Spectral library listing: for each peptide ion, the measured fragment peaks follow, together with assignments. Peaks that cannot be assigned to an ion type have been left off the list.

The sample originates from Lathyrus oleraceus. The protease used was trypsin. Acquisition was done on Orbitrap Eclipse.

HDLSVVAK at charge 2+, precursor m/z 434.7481
84.080 <365> (imm K-NH3);
86.096 <358> (imm L/I);
110.071 <1000> (imm H);
129.102 <465> (y1-H2O);
130.086 <345> (y1-NH3);
147.113 <409> (y1);
200.139 <96> (y2-H2O);
201.123 <101> (y2-NH3);
218.150 <323> (y2);
253.093 <349> (b2);
298.140 <63> (int(DLS-H2O));
316.151 <51> (int(DLS));
317.219 <98> (y3);
348.168 <100> (b3-H2O);
366.178 <166> (b3);
415.219 <44> (int(DLSV));
453.210 <191> (b4);
503.320 <46> (y5);
524.283 <122> (a5);
534.268 <328> (b5-H2O);
552.279 <308> (b5);
616.404 <97> (y6);
623.351 <74> (a6);
633.336 <47> (b6-H2O);
651.348 <177> (b6);
722.385 <35> (b7);
731.435 <145> (y7)
Match confidence: very high, 99%

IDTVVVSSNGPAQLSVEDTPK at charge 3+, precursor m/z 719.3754
129.101 <88> (y1-H2O);
147.112 <61> (y1);
171.148 <76> (int(VV-CO));
199.143 <82> (int(VV));
201.122 <156> (a2);
229.117 <192> (b2);
244.164 <316> (y2);
297.154 <102> (int(PAQ));
298.138 <168> (int(DTV-H2O));
300.190 <87> (int(TVV));
312.154 <280> (b3-H2O);
316.149 <92> (int(DTV));
330.165 <276> (b3);
345.212 <152> (y3);
354.177 <68> (int(GPAQ));
401.238 <92> (a4);
411.223 <253> (b4-H2O);
415.218 <261> (int(DTVV));
429.233 <200> (b4);
460.240 <111> (y4);
510.291 <144> (b5-H2O);
528.302 <214> (b5);
584.298 <62> (y11-NH3++);
589.282 <262> (y5);
592.811 <138> (y11++);
609.362 <91> (b6-H2O);
621.321 <66> (y12++);
627.373 <94> (b6);
688.350 <248> (y6);
757.365 <111> (y7-H2O);
775.383 <1000> (y7);
870.458 <63> (y8-H2O);
888.467 <747> (y8);
972.498 <77> (b10);
998.506 <61> (y9-H2O);
999.500 <164> (y9-NH3);
1016.525 <301> (y9);
1087.562 <159> (y10);
1184.616 <232> (y11);
1241.637 <139> (y12)
Match confidence: very high, 99%

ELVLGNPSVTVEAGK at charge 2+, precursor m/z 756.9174
129.102 <88> (y1-H2O);
130.086 <25> (y1-NH3);
147.113 <45> (y1);
185.165 <81> (int(LV-CO));
204.134 <41> (y2);
213.160 <65> (int(LV));
215.139 <405> (a2);
225.124 <121> (b2-H2O);
243.134 <457> (b2);
275.172 <76> (y3);
285.156 <59> (int(LGN));
300.156 <41> (int(VEA));
324.192 <127> (b3-H2O);
342.203 <288> (b3);
384.225 <30> (int(VLGN));
386.204 <32> (y4-H2O);
404.214 <113> (y4);
437.276 <37> (b4-H2O);
444.246 <83> (y9++);
494.298 <24> (b5-H2O);
503.283 <95> (y5);
586.321 <24> (y12++);
604.331 <203> (y6);
609.326 <27> (b6-NH3);
613.319 <51> (int(PSVTVE));
703.400 <68> (y7);
790.432 <78> (y8);
869.472 <35> (y9-H2O);
887.484 <1000> (y9);
1001.527 <184> (y10);
1058.549 <661> (y11);
1171.633 <406> (y12);
1270.698 <81> (y13)
Match confidence: very high, 99%